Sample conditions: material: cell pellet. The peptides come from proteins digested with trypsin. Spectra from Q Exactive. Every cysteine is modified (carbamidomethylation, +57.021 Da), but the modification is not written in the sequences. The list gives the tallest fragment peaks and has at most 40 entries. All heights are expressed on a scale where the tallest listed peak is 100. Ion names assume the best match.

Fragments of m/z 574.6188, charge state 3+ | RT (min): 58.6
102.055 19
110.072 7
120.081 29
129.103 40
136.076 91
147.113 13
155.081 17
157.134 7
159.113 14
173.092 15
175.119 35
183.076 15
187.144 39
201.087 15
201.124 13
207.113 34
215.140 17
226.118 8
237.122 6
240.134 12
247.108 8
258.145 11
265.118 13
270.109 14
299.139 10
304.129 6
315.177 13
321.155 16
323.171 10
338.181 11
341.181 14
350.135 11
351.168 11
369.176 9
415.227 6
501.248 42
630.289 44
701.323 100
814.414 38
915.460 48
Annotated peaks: y1 (175.119), y2 (338.181), y3 (501.248), y4 (630.289), y5 (701.323), y5 2+ (351.168), y6 (814.414), y7 (915.460), b2 (201.087), y2-NH3 (321.155), b2-H2O (183.076), b3-H2O (270.109), b4-H2O (369.176), a1 (102.055), a2 (173.092), internal TL-CO (187.144), internal VT (201.124), internal TL (215.140), internal YT-CO (237.122), internal ASV-H2O (240.134), internal YT-H2O (247.108), internal ASV (258.145), internal YT (265.118), immonium Y (136.076)
Assignment: EASVYTGVTLAEYYR [secure]
Calculated mass: 1720.8308 Da
Explained intensity: 73%
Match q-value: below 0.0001
Order not shown by the fragments: E1-A2, S3-V8